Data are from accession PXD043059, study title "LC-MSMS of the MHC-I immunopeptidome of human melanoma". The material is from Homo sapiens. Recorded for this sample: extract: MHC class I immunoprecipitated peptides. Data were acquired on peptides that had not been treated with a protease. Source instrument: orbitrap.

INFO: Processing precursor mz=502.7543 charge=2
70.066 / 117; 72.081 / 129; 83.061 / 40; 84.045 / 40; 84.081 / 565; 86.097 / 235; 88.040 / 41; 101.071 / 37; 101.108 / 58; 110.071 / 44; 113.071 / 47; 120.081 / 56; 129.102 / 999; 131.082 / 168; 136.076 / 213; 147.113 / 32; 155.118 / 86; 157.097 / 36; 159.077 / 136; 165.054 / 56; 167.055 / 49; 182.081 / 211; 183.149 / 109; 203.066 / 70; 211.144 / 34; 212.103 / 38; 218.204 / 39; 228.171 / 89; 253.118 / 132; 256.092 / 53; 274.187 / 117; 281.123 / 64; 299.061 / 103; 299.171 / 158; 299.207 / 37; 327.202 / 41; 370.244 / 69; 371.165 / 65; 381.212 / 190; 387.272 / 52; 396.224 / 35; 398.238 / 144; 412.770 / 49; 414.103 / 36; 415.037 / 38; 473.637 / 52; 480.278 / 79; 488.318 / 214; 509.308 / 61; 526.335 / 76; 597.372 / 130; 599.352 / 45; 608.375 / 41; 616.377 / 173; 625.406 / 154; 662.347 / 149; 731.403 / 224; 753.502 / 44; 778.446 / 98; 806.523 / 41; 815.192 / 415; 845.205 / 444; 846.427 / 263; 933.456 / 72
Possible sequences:
1) ASDDQTIRV	99%
Modifications: none; Theoretical neutral mass: 1003.4934 Da; Error: +0.6 ppm; Share of listed intensity explained: 26%; Backbone bonds with an ion: 7 of 8; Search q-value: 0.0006; Protein's organism: Homo sapiens; Precursor neutral mass: 1003.494 Da; Order taken from the database: R8-V9
What each peak is: 274.187 -> y2, 387.272 -> y3, 488.318 -> y4, 616.377 -> y5, 731.403 -> y6, 846.427 -> y7, 933.456 -> y8, 159.077 -> b2, 370.244 -> y3-NH3, 599.352 -> y5-NH3, 256.092 -> b3-H2O, 131.082 -> a2, 72.081 -> imm(V), 84.045 -> imm(Q-NH3), 86.097 -> imm(L/I), 88.040 -> imm(D), 101.071 -> imm(Q)
Further peaks fit a co-eluting peptide: KVANLVKAY, charge 2, m/z 503.31; its peaks: 182.081 -> y1, 228.171 -> b2, 253.118 -> y2, 299.207 -> b3, 381.212 -> y3, 480.278 -> y4, 526.335 -> b5, 625.406 -> b6, 753.502 -> b7, 778.446 -> y7